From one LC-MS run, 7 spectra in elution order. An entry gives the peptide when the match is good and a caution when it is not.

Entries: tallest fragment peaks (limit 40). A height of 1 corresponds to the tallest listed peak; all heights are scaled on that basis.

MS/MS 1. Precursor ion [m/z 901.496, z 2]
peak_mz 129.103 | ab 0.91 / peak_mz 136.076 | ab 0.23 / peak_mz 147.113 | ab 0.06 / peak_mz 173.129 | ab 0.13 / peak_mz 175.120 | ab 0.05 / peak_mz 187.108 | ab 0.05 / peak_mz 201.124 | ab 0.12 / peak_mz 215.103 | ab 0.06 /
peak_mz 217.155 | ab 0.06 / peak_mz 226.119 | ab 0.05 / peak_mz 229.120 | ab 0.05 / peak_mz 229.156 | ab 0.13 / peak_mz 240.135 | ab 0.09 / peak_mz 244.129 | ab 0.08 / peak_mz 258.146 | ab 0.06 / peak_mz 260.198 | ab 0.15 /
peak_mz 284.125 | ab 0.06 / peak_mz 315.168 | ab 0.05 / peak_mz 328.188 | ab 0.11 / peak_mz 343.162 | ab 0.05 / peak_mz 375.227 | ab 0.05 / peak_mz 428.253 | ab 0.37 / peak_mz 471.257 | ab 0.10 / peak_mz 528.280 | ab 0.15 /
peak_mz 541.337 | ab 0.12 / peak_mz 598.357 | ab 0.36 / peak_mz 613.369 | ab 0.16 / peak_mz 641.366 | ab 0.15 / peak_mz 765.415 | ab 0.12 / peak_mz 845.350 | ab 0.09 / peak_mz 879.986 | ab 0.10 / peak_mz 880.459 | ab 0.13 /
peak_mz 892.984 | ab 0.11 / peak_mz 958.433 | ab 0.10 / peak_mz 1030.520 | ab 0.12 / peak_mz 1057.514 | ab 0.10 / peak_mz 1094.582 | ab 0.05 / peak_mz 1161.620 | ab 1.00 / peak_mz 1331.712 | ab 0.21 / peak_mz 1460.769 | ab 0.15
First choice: [+43.0058]-GLKEGIPALDNYLDKL - doubtful
Ions assigned:
peak_mz 129.103 | ab 0.91 | label none / peak_mz 136.076 | ab 0.23 | label immonium Y / peak_mz 147.113 | ab 0.06 | label none / peak_mz 173.129 | ab 0.13 | label none / peak_mz 175.120 | ab 0.05 | label none / peak_mz 187.108 | ab 0.05 | label none / peak_mz 201.124 | ab 0.12 | label none / peak_mz 215.103 | ab 0.06 | label none /
peak_mz 217.155 | ab 0.06 | label none / peak_mz 226.119 | ab 0.05 | label none / peak_mz 229.120 | ab 0.05 | label none / peak_mz 229.156 | ab 0.13 | label none / peak_mz 240.135 | ab 0.09 | label none / peak_mz 244.129 | ab 0.08 | label none / peak_mz 258.146 | ab 0.06 | label none / peak_mz 260.198 | ab 0.15 | label y2 /
peak_mz 284.125 | ab 0.06 | label none / peak_mz 315.168 | ab 0.05 | label int(KEG) / peak_mz 328.188 | ab 0.11 | label none / peak_mz 343.162 | ab 0.05 | label int(LDN) / peak_mz 375.227 | ab 0.05 | label y3 / peak_mz 428.253 | ab 0.37 | label int(LKEG) / peak_mz 471.257 | ab 0.10 | label b4 / peak_mz 528.280 | ab 0.15 | label b5 /
peak_mz 541.337 | ab 0.12 | label none / peak_mz 598.357 | ab 0.36 | label none / peak_mz 613.369 | ab 0.16 | label a6 / peak_mz 641.366 | ab 0.15 | label b6 / peak_mz 765.415 | ab 0.12 | label y6 / peak_mz 845.350 | ab 0.09 | label none / peak_mz 879.986 | ab 0.10 | label none / peak_mz 880.459 | ab 0.13 | label none /
peak_mz 892.984 | ab 0.11 | label precursor-17^2 / peak_mz 958.433 | ab 0.10 | label none / peak_mz 1030.520 | ab 0.12 | label none / peak_mz 1057.514 | ab 0.10 | label none / peak_mz 1094.582 | ab 0.05 | label none / peak_mz 1161.620 | ab 1.00 | label y10 / peak_mz 1331.712 | ab 0.21 | label y12 / peak_mz 1460.769 | ab 0.15 | label y13

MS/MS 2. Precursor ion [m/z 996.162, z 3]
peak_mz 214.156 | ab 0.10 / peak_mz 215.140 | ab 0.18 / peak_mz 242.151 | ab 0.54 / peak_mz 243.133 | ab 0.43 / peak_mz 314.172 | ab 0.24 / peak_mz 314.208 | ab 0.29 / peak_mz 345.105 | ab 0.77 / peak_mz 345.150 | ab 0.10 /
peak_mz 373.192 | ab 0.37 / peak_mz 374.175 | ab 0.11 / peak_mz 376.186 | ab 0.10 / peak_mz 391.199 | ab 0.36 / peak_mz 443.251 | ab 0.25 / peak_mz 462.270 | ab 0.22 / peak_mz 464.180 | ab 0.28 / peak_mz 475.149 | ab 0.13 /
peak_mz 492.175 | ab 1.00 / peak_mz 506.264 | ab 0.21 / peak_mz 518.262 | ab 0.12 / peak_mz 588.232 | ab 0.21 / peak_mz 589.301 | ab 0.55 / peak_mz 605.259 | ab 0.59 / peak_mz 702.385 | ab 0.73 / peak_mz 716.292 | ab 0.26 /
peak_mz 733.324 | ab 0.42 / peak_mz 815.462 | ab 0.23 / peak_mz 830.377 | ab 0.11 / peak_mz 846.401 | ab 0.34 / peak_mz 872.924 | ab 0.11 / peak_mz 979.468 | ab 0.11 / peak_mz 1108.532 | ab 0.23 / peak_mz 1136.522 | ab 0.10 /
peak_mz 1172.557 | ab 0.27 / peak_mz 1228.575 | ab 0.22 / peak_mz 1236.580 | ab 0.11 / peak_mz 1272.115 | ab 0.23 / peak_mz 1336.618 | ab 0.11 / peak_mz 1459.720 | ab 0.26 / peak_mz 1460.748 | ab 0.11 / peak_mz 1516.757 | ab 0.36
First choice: SLLEAQEEQNVEAFTEAVKEYDSISR via the M+1 peak - fairly confident
Explained intensity: 15%; Residues the ladder does not order: S1-L3, E7-Q9, N10-V11, E12-D22, S23-R26
Ions assigned:
peak_mz 214.156 | ab 0.10 | label none / peak_mz 215.140 | ab 0.18 | label none / peak_mz 242.151 | ab 0.54 | label none / peak_mz 243.133 | ab 0.43 | label none / peak_mz 314.172 | ab 0.24 | label none / peak_mz 314.208 | ab 0.29 | label b3 / peak_mz 345.105 | ab 0.77 | label none / peak_mz 345.150 | ab 0.10 | label none /
peak_mz 373.192 | ab 0.37 | label none / peak_mz 374.175 | ab 0.11 | label none / peak_mz 376.186 | ab 0.10 | label none / peak_mz 391.199 | ab 0.36 | label none / peak_mz 443.251 | ab 0.25 | label b4 / peak_mz 462.270 | ab 0.22 | label y4 / peak_mz 464.180 | ab 0.28 | label none / peak_mz 475.149 | ab 0.13 | label none /
peak_mz 492.175 | ab 1.00 | label none / peak_mz 506.264 | ab 0.21 | label none / peak_mz 518.262 | ab 0.12 | label none / peak_mz 588.232 | ab 0.21 | label none / peak_mz 589.301 | ab 0.55 | label none / peak_mz 605.259 | ab 0.59 | label none / peak_mz 702.385 | ab 0.73 | label none / peak_mz 716.292 | ab 0.26 | label none /
peak_mz 733.324 | ab 0.42 | label none / peak_mz 815.462 | ab 0.23 | label none / peak_mz 830.377 | ab 0.11 | label none / peak_mz 846.401 | ab 0.34 | label none / peak_mz 872.924 | ab 0.11 | label y15^2 / peak_mz 979.468 | ab 0.11 | label y17^2 / peak_mz 1108.532 | ab 0.23 | label none / peak_mz 1136.522 | ab 0.10 | label none /
peak_mz 1172.557 | ab 0.27 | label y20^2 / peak_mz 1228.575 | ab 0.22 | label none / peak_mz 1236.580 | ab 0.11 | label y21^2 / peak_mz 1272.115 | ab 0.23 | label y22^2 / peak_mz 1336.618 | ab 0.11 | label y23^2 / peak_mz 1459.720 | ab 0.26 | label none / peak_mz 1460.748 | ab 0.11 | label none / peak_mz 1516.757 | ab 0.36 | label none

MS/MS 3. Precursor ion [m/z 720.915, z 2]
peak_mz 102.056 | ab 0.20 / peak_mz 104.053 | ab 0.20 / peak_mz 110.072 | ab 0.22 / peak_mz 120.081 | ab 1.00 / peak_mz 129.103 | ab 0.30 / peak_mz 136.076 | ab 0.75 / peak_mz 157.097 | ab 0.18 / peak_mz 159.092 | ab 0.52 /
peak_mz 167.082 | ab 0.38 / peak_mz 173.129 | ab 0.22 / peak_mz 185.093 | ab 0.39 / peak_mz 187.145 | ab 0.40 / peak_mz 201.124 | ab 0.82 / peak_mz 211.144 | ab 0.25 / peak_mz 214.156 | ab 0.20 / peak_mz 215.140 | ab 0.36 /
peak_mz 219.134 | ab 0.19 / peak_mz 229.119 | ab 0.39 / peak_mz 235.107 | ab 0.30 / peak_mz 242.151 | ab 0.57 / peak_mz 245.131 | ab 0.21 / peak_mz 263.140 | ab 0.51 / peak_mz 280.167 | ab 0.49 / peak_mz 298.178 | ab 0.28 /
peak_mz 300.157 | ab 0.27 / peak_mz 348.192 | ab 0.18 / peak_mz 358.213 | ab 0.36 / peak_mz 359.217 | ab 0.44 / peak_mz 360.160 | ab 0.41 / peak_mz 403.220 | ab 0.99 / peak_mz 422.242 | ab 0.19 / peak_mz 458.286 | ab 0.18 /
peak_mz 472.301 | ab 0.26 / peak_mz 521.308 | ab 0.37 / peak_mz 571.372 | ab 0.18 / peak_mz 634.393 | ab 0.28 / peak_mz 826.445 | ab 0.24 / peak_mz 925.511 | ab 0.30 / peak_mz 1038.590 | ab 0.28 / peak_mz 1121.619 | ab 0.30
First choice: QIYPPINVLPSLS - tentative
Ions assigned:
peak_mz 102.056 | ab 0.20 | label none / peak_mz 104.053 | ab 0.20 | label none / peak_mz 110.072 | ab 0.22 | label none / peak_mz 120.081 | ab 1.00 | label none / peak_mz 129.103 | ab 0.30 | label none / peak_mz 136.076 | ab 0.75 | label immonium Y / peak_mz 157.097 | ab 0.18 | label none / peak_mz 159.092 | ab 0.52 | label none /
peak_mz 167.082 | ab 0.38 | label none / peak_mz 173.129 | ab 0.22 | label none / peak_mz 185.093 | ab 0.39 | label none / peak_mz 187.145 | ab 0.40 | label none / peak_mz 201.124 | ab 0.82 | label y2-18 / peak_mz 211.144 | ab 0.25 | label none / peak_mz 214.156 | ab 0.20 | label a2 / peak_mz 215.140 | ab 0.36 | label none /
peak_mz 219.134 | ab 0.19 | label y2 / peak_mz 229.119 | ab 0.39 | label none / peak_mz 235.107 | ab 0.30 | label none / peak_mz 242.151 | ab 0.57 | label b2 / peak_mz 245.131 | ab 0.21 | label none / peak_mz 263.140 | ab 0.51 | label none / peak_mz 280.167 | ab 0.49 | label int(LPS-18) / peak_mz 298.178 | ab 0.28 | label int(LPS) /
peak_mz 300.157 | ab 0.27 | label none / peak_mz 348.192 | ab 0.18 | label none / peak_mz 358.213 | ab 0.36 | label none / peak_mz 359.217 | ab 0.44 | label none / peak_mz 360.160 | ab 0.41 | label none / peak_mz 403.220 | ab 0.99 | label y4 / peak_mz 422.242 | ab 0.19 | label int(PPIN) / peak_mz 458.286 | ab 0.18 | label none /
peak_mz 472.301 | ab 0.26 | label none / peak_mz 521.308 | ab 0.37 | label int(PPINV) / peak_mz 571.372 | ab 0.18 | label none / peak_mz 634.393 | ab 0.28 | label int(PPINVL) / peak_mz 826.445 | ab 0.24 | label b7 / peak_mz 925.511 | ab 0.30 | label b8 / peak_mz 1038.590 | ab 0.28 | label b9 / peak_mz 1121.619 | ab 0.30 | label none

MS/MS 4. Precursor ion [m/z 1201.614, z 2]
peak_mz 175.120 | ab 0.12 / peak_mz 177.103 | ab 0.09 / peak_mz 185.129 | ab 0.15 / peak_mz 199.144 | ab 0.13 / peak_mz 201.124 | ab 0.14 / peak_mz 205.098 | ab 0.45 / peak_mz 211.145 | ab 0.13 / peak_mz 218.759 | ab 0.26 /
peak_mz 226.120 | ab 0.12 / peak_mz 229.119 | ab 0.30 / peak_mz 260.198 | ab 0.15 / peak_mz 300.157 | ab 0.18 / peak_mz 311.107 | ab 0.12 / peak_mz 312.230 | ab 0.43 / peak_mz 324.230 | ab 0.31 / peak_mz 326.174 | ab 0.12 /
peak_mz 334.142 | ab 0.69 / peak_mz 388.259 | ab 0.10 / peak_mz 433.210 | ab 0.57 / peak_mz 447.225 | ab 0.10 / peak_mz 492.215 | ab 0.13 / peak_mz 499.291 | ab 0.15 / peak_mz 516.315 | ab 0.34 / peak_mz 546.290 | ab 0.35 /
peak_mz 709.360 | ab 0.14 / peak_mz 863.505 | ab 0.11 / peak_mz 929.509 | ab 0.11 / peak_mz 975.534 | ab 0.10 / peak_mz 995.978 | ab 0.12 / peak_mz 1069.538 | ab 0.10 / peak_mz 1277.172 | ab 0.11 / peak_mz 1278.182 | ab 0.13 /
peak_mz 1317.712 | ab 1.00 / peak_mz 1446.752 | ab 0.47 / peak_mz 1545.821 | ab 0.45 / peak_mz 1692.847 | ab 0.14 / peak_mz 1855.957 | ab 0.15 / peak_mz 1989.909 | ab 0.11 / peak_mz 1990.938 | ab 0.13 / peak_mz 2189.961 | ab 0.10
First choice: GFEVLYM[+15.9949]VEPIDEYAIQQLK via the M+1 peak - confident
Explained intensity: 68%; Residues the ladder does not order: G1-F2, P10-E13, Y14-I16, L19-K20
Ions assigned:
peak_mz 175.120 | ab 0.12 | label none / peak_mz 177.103 | ab 0.09 | label a2 / peak_mz 185.129 | ab 0.15 | label int(AI) / peak_mz 199.144 | ab 0.13 | label none / peak_mz 201.124 | ab 0.14 | label int(EV-28) / peak_mz 205.098 | ab 0.45 | label b2 / peak_mz 211.145 | ab 0.13 | label int(PI) / peak_mz 218.759 | ab 0.26 | label none /
peak_mz 226.120 | ab 0.12 | label none / peak_mz 229.119 | ab 0.30 | label int(EV) / peak_mz 260.198 | ab 0.15 | label y2 / peak_mz 300.157 | ab 0.18 | label none / peak_mz 311.107 | ab 0.12 | label int(YM[+15.9949]) / peak_mz 312.230 | ab 0.43 | label none / peak_mz 324.230 | ab 0.31 | label none / peak_mz 326.174 | ab 0.12 | label int(VEP) /
peak_mz 334.142 | ab 0.69 | label b3 / peak_mz 388.259 | ab 0.10 | label y3 / peak_mz 433.210 | ab 0.57 | label b4 / peak_mz 447.225 | ab 0.10 | label none / peak_mz 492.215 | ab 0.13 | label none / peak_mz 499.291 | ab 0.15 | label y4-17 / peak_mz 516.315 | ab 0.34 | label y4 / peak_mz 546.290 | ab 0.35 | label b5 /
peak_mz 709.360 | ab 0.14 | label b6 / peak_mz 863.505 | ab 0.11 | label y7 / peak_mz 929.509 | ab 0.11 | label none / peak_mz 975.534 | ab 0.10 | label none / peak_mz 995.978 | ab 0.12 | label none / peak_mz 1069.538 | ab 0.10 | label none / peak_mz 1277.172 | ab 0.11 | label none / peak_mz 1278.182 | ab 0.13 | label none /
peak_mz 1317.712 | ab 1.00 | label y11 / peak_mz 1446.752 | ab 0.47 | label y12 / peak_mz 1545.821 | ab 0.45 | label y13 / peak_mz 1692.847 | ab 0.14 | label y14 / peak_mz 1855.957 | ab 0.15 | label none / peak_mz 1989.909 | ab 0.11 | label none / peak_mz 1990.938 | ab 0.13 | label none / peak_mz 2189.961 | ab 0.10 | label none

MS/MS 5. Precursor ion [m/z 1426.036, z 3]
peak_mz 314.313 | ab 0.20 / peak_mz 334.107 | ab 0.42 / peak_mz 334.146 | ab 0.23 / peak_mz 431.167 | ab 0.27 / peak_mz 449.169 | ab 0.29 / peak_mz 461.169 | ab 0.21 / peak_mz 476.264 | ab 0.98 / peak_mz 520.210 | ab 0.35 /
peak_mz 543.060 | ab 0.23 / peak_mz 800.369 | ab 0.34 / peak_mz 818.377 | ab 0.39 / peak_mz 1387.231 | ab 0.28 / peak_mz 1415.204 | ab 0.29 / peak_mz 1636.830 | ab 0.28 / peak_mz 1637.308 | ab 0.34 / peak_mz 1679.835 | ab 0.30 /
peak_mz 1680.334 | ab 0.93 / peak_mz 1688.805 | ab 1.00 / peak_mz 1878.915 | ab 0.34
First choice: SVM[+15.9949]DAGQLVSDDLVVELIDDNLTKPEC[+57.0215]QNGWLLDGFPR via the M+1 peak - tentative
Ions assigned:
peak_mz 314.313 | ab 0.20 | label none / peak_mz 334.107 | ab 0.42 | label int(M[+15.9949]DA) / peak_mz 334.146 | ab 0.23 | label b3 / peak_mz 431.167 | ab 0.27 | label b4-18 / peak_mz 449.169 | ab 0.29 | label b4 / peak_mz 461.169 | ab 0.21 | label none / peak_mz 476.264 | ab 0.98 | label y4 / peak_mz 520.210 | ab 0.35 | label b5 /
peak_mz 543.060 | ab 0.23 | label none / peak_mz 800.369 | ab 0.34 | label b8-18 / peak_mz 818.377 | ab 0.39 | label b8 / peak_mz 1387.231 | ab 0.28 | label none / peak_mz 1415.204 | ab 0.29 | label y24^2 / peak_mz 1636.830 | ab 0.28 | label none / peak_mz 1637.308 | ab 0.34 | label none / peak_mz 1679.835 | ab 0.30 | label y29^2 /
peak_mz 1680.334 | ab 0.93 | label y29^2 iso1 / peak_mz 1688.805 | ab 1.00 | label y14 / peak_mz 1878.915 | ab 0.34 | label none

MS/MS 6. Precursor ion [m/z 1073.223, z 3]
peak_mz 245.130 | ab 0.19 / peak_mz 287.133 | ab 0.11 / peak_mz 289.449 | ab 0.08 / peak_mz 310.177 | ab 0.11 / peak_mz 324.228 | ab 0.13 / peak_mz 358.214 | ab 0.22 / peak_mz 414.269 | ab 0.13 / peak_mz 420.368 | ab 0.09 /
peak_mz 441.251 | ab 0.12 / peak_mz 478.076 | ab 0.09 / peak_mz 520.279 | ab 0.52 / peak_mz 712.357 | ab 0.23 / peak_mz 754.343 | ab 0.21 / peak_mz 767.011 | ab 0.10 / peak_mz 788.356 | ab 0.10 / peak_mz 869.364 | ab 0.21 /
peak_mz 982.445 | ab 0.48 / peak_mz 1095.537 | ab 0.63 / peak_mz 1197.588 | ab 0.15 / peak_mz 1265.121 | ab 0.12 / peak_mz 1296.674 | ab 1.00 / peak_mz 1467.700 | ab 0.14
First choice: AGSAVDAFIDHLVPLLESGDIIIDGGNSEYK via the M+2 peak - fairly confident
Explained intensity: 61%; Residues the ladder does not order: A1-A4, V5-L12, P14-E17, S18-I21, G25-E29, Y30-K31
Ions assigned:
peak_mz 245.130 | ab 0.19 | label none / peak_mz 287.133 | ab 0.11 | label b4 / peak_mz 289.449 | ab 0.08 | label none / peak_mz 310.177 | ab 0.11 | label y2 / peak_mz 324.228 | ab 0.13 | label int(PLL) / peak_mz 358.214 | ab 0.22 | label none / peak_mz 414.269 | ab 0.13 | label none / peak_mz 420.368 | ab 0.09 | label none /
peak_mz 441.251 | ab 0.12 | label none / peak_mz 478.076 | ab 0.09 | label none / peak_mz 520.279 | ab 0.52 | label none / peak_mz 712.357 | ab 0.23 | label none / peak_mz 754.343 | ab 0.21 | label y7 / peak_mz 767.011 | ab 0.10 | label none / peak_mz 788.356 | ab 0.10 | label none / peak_mz 869.364 | ab 0.21 | label y8 /
peak_mz 982.445 | ab 0.48 | label y9 / peak_mz 1095.537 | ab 0.63 | label y10 / peak_mz 1197.588 | ab 0.15 | label b12 / peak_mz 1265.121 | ab 0.12 | label none / peak_mz 1296.674 | ab 1.00 | label b13 / peak_mz 1467.700 | ab 0.14 | label y14

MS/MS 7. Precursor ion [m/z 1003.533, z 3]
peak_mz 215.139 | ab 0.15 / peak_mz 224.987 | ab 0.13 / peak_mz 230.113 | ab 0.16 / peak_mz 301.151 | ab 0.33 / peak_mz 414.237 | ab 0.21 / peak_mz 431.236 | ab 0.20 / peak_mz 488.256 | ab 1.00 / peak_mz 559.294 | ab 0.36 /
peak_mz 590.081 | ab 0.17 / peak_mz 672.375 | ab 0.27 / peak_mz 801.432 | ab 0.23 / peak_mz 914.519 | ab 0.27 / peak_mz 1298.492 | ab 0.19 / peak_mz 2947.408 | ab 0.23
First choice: ISAAAPVYQAAVMEYLTAEILELAGNAAR via the M+2 peak - fairly confident
Explained intensity: 82%; Residues the ladder does not order: I1-A5, P6-I20, N26-R29
Ions assigned:
peak_mz 215.139 | ab 0.15 | label int(LT) / peak_mz 224.987 | ab 0.13 | label none / peak_mz 230.113 | ab 0.16 | label int(SAA) / peak_mz 301.151 | ab 0.33 | label int(SAAA) / peak_mz 414.237 | ab 0.21 | label b5 / peak_mz 431.236 | ab 0.20 | label y4 / peak_mz 488.256 | ab 1.00 | label y5 / peak_mz 559.294 | ab 0.36 | label y6 /
peak_mz 590.081 | ab 0.17 | label none / peak_mz 672.375 | ab 0.27 | label y7 / peak_mz 801.432 | ab 0.23 | label y8 / peak_mz 914.519 | ab 0.27 | label y9 / peak_mz 1298.492 | ab 0.19 | label none / peak_mz 2947.408 | ab 0.23 | label none

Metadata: Material from Nematostella vectensis was analysed. The sample: material: whole polyps (3 females pooled); strain: North Carolina population; treatment: control (20 °C, normal conditions). enzyme=trypsin. Acquisition details: instrument Q Exactive, fragmentation HCD.